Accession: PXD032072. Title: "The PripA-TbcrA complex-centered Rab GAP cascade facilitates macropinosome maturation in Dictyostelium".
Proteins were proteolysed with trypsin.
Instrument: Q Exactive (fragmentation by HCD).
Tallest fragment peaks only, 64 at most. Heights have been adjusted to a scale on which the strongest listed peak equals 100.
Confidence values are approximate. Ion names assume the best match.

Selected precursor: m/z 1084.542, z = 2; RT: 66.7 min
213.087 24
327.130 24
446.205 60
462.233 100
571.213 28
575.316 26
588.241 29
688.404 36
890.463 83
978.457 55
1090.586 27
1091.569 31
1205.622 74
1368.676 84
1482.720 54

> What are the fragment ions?
mz,ion
462.233,y4
575.316,y5
688.404,y6
890.463,y8
1090.586,y10
1205.622,y11
1368.676,y12
1482.720,y13
978.457,y17^2+
213.087,internal PD
327.130,internal PDN
588.241,internal PDNFN

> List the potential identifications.
IVPDNFNYDSISDIINNSK (prob. 0.99)

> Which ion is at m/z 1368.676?
m/z 1368.676 is identified as y12, representing the last 12 residues (YDSISDIINNSK), charge 1+.